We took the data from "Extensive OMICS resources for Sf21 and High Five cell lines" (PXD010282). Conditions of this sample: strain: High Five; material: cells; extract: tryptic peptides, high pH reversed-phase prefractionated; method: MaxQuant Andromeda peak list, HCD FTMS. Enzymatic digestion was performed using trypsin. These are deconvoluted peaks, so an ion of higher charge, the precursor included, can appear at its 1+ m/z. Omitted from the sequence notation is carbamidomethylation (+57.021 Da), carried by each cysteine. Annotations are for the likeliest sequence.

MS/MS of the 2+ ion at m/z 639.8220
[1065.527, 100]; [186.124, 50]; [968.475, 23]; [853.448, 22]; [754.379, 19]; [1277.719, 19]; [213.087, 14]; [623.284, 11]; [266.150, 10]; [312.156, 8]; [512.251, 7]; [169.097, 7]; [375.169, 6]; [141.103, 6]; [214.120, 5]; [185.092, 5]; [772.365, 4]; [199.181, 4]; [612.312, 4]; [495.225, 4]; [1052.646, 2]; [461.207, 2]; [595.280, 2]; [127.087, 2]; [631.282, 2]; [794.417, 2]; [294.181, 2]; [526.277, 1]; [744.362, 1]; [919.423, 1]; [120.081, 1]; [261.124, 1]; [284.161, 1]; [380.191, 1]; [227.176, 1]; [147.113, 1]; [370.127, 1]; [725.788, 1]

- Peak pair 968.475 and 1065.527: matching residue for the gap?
  Gap of 97.052 observed, consistent with residue mass 97.053 for proline (P).

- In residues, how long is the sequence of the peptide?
  It has 10 residues.

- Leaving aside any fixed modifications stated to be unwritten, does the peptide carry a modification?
  Yes, this peptide carries dioxidation on W8.

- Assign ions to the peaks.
  147.11  y1
294.18  y2
512.25  y3
754.38  y5
853.45  y6
968.48  y7
1065.53  y8
214.12  b2
495.23  y3-NH3
623.28  y4-H2O
186.12  a2
185.09  int. PD-CO
213.09  int. PD
312.16  int. VPD
461.21  int. LEW(+31.99)
120.08  imm F

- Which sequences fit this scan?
  NVPDVLEW(+31.99)FK, probability 0.90

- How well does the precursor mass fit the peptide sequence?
  A theoretical m/z of 639.8219 puts the error at +0.2 ppm.

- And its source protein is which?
  Ribosome assembly factor mrt4 (LOC113496324, A0A7E5VSL1, Trichoplusia ni), residues 108 to 117.

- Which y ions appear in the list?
  y1, y2, y3, y5, y6, y7 and y8.